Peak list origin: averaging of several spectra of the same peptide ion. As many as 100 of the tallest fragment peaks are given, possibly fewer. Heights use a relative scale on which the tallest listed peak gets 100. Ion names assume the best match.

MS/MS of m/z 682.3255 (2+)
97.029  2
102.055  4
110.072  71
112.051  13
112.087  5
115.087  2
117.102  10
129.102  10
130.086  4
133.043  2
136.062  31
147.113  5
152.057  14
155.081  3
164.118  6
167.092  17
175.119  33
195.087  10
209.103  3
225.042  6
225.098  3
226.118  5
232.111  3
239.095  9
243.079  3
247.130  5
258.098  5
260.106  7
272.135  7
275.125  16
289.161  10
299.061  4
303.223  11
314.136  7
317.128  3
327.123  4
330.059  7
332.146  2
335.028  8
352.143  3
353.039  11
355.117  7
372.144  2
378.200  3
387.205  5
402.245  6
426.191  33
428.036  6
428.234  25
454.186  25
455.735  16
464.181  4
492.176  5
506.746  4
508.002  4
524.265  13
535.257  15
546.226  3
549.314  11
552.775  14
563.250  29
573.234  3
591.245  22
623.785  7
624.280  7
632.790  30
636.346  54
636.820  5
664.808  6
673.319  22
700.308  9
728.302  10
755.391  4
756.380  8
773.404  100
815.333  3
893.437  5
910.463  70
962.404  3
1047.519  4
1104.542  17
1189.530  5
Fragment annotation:
| m/z | ion |
|---|---|
| 175.119 | y1 +R |
| 289.161 | y2 +N |
| 402.245 | y3 +I |
| 549.314 | y4 +F |
| 636.346 | y5 +S |
| 773.404 | y6 +H |
| 387.205 | y6(2+) |
| 910.463 | y7 +H |
| 455.735 | y7(2+) |
| 1047.519 | y8 +H |
| 524.265 | y8(2+) |
| 1104.542 | y9 +G |
| 552.775 | y9(2+) |
| 632.790 | y10(2+) +C(cam) |
| 260.106 | b2 +VC(cam) |
| 317.128 | b3 +G |
| 454.186 | b4 +H |
| 591.245 | b5 +H |
| 728.302 | b6 +H |
| 815.333 | b7 +S |
| 962.404 | b8 +F |
| 1189.530 | b10 +IN |
| 272.135 | y2-17 |
| 755.391 | y6-18 |
| 756.380 | y6-17 |
| 378.200 | y6-18(2+) |
| 893.437 | y7-17 |
| 623.785 | y10-18(2+) |
| 624.280 | y10-17(2+) |
| 573.234 | b5-18 |
| 232.111 | a2 |
| 426.191 | a4 |
| 563.250 | a5 |
| 700.308 | a6 |
| 673.319 | parent-18(2+) |
| 167.092 | internal-GH-28 |
| 195.087 | internal-GH |
| 225.098 | internal-HS |
| 247.130 | internal-HH-28 |
| 275.125 | internal-HH |
| 332.146 | internal-GHH |
| 355.117 | internal-C(cam)GH |
| 492.176 | internal-C(cam)GHH |
| 110.072 | immonium H |
| 112.087 | immonium R-17 |
| 133.043 | immonium C(cam) |
Top hit: VC(cam)GHHHSFINR
P(correct): 0.99
PTMs: carbamidomethylation on C2 | Bond coverage: 10 of 10 | Protein match: Universal stress protein D (uspD, P0AAB8) | Location: 108-118 | Organism: Escherichia coli | Stretches of unproven order: none

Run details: The sample was prepared from Escherichia coli. The fragments were produced by HCD.